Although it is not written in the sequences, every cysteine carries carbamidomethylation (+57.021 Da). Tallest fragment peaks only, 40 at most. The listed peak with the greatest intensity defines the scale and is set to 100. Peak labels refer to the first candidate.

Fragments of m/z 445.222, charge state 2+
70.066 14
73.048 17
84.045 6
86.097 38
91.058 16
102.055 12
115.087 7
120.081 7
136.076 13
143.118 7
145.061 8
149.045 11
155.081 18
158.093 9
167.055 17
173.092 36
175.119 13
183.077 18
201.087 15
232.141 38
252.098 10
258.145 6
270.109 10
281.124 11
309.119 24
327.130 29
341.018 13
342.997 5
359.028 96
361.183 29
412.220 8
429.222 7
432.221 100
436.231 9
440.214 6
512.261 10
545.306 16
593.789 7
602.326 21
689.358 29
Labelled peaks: 175.12 = y1, 232.14 = y2, 361.18 = y3, 432.22 = y4, 545.31 = y5, 602.33 = y6, 689.36 = y7, 201.09 = b2, 158.09 = y1-17, 183.08 = b2-18, 270.11 = b3-18, 327.13 = b4-18, 440.21 = b5-18, 102.06 = a1, 173.09 = a2, 145.06 = int(SG), 258.15 = int(SGL), 84.05 = Imm-E-18, 86.10 = Imm-L/I
Suggested sequence: EASGLAEGR (prob. 99%)
Mods: none; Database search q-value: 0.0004; Precursor neutral mass: 888.429 Da

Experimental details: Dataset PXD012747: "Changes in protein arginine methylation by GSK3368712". Organism(s): Homo sapiens. The protein sample was treated with trypsin for digestion. The fragments were produced by HCD.